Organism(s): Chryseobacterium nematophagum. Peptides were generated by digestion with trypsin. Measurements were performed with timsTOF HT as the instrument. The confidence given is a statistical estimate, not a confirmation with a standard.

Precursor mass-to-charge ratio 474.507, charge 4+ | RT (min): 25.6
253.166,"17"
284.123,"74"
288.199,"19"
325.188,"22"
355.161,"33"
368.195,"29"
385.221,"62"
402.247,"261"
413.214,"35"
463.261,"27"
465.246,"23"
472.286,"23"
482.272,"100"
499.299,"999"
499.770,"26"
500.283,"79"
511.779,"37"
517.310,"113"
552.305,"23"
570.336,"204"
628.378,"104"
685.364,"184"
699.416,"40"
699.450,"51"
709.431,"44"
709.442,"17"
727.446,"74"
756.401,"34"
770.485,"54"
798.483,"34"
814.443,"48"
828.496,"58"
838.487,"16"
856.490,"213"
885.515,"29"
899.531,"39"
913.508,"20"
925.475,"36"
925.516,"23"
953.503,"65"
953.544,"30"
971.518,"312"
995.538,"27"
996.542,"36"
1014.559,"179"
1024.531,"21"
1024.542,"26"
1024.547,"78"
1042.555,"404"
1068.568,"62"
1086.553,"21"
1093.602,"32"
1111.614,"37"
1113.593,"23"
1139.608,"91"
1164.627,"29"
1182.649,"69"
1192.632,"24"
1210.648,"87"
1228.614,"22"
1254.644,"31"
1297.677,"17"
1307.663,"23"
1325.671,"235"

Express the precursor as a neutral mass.
Using (m/z − 1.00728) × 4, the mass is 1893.999 Da.

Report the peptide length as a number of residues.
It contains 17 residues.

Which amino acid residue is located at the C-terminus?
Arginine, symbol R.

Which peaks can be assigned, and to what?
mz,ion
253.166,b2-NH3+
284.123,int(N[Deamidated]AP)
325.188,int(PNI)
355.161,int(N[Deamidated]APA)
385.221,y3-NH3+
402.247,y3+
472.286,a4+
482.272,b4-H2O+
499.299,y4+
500.283,b4+
570.336,y5+
628.378,b5+
685.364,y6+
699.450,a6+
709.431,b6-H2O+
727.446,b6+
756.401,y7+
828.496,a7+
838.487,b7-H2O+
856.490,b7+
953.503,b8-H2O+
971.518,b8+
1014.559,a9+
1024.542,b9-H2O+
1042.555,b9+
1111.614,a10+
1139.608,b10+
1182.649,a11+
1192.632,b11-H2O+
1210.648,b11+
1297.677,a12+
1307.663,b12-H2O+
1325.671,b12+

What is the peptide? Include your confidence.
#1 IRTEKVEN[Deamidated]APADAPNIR	98%